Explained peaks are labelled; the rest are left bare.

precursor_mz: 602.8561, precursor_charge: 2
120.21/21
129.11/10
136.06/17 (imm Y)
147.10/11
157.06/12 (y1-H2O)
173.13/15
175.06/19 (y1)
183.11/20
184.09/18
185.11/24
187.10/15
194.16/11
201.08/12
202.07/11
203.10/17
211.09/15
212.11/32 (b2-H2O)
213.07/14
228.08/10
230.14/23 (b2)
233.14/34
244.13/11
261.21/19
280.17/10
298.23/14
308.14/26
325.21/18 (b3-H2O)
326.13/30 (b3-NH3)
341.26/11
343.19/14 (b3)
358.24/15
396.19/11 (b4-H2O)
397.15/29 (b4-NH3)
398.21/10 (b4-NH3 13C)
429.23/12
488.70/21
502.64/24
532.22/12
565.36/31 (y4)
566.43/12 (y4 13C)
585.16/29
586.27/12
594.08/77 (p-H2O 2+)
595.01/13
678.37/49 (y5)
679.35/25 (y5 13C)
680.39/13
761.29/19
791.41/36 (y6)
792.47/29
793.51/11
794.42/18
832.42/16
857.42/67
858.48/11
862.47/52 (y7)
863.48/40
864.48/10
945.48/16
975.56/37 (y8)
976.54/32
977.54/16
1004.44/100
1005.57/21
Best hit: QTIALLNIYR - very strong, 99%
Formula: C55H93N15O15
Monoisotopic mass: 1203.6976 Da
Matched intensity: 37%
Observed mass: 1203.698 Da
Residues the ladder does not order: Q1-T2, N7-Y9

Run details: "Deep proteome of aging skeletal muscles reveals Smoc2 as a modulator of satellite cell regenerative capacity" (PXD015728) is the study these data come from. The sample originates from Homo sapiens. Cleavage enzyme: trypsin. Tandem mass spectra were obtained on Orbitrap Fusion Lumos. Low-resolution MS/MS; allow 0.5 m/z on fragment masses.